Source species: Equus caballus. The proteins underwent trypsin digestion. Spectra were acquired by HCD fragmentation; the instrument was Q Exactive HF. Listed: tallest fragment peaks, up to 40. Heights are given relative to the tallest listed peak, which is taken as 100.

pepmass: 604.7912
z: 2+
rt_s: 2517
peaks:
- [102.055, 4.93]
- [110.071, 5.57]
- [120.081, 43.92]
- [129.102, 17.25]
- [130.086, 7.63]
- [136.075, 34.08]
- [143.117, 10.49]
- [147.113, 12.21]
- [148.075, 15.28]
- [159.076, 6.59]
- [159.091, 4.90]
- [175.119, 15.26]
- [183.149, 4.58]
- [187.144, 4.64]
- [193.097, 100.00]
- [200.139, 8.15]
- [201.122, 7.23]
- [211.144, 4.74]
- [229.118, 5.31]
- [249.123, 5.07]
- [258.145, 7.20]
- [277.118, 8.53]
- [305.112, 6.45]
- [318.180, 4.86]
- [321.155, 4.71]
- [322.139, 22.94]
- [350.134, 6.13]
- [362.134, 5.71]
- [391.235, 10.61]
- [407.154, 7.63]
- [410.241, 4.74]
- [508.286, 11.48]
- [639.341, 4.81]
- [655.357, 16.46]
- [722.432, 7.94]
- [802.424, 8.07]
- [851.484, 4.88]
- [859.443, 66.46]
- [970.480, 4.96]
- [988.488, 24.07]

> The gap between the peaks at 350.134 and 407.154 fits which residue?
Observed 57.020, residue mass 57.021, matched to glycine (G).

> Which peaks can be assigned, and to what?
{"175.119": "y1", "508.286": "y4", "655.357": "y5", "802.424": "y6", "859.443": "y7", "988.488": "y8", "350.134": "b2", "407.154": "b3", "321.155": "y2-NH3", "970.480": "y8-H2O", "193.097": "a1", "322.139": "a2", "318.180": "internal-FGL", "102.055": "imm. E", "120.081": "imm. F", "136.075": "imm. Y"}

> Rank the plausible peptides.
[Carbamidomethyl]-YEGFFGLYR - 0.85

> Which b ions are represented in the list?
b2 and b3.

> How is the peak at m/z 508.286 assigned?
The m/z 508.286 peak is y4, meaning the last 4 residues (GLYR), charge 1+.

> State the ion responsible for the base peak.
The peak at m/z 193.097 comes from a1, that is, the first residue (Y), charge 1+, minus CO.